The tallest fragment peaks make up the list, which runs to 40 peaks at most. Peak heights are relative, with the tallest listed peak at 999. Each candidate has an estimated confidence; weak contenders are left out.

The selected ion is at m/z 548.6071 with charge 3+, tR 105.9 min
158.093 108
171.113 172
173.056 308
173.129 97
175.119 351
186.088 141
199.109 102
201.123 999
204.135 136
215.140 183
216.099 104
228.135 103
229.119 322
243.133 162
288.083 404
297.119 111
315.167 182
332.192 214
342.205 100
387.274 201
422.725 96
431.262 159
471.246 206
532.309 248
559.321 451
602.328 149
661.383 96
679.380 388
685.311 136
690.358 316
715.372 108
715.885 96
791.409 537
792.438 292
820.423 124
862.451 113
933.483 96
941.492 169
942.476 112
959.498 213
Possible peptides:
* DGDLGLNPATMGDVIR, 0.99
Modifications: none; Theoretical neutral mass: 1642.7985 Da; Matched intensity: 62%; Bond coverage: 9 of 15; Source protein: Ribosome-recycling factor (frr, Q1LNF5); Location: 85-100; Measured neutral mass: 1642.799 Da; Stretches of unproven order: D1-G2, L4-N7, G12-D13, V14-I15
Fragment matches: 201.123 is int. DL-CO, 791.409 is y7, 559.321 is y5, 288.083 is b3, 175.119 is y1, 229.119 is int. DL, 690.358 is y6, 173.056 is b2, 959.498 is y9, 471.246 is y9-H2O^2, 387.274 is y3, 171.113 is int. LG, 941.492 is y9-H2O, 685.311 is b7, 862.451 is y8, 942.476 is y9-NH3, 158.093 is y1-NH3, 228.135 is int. LN, 422.725 is y8-H2O^2

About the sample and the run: organism=Cupriavidus metallidurans CH34. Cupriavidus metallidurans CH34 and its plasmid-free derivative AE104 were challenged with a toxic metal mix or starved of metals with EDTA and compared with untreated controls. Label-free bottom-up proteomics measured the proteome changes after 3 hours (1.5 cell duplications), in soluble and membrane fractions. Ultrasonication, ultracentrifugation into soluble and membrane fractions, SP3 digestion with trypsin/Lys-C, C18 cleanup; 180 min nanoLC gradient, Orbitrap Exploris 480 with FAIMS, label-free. Sample conditions: medium: Tris-buffered mineral salt medium with sodium gluconate. Proteolysis was carried out with trypsin. Acquisition details: instrument Orbitrap Exploris 480, fragmentation HCD.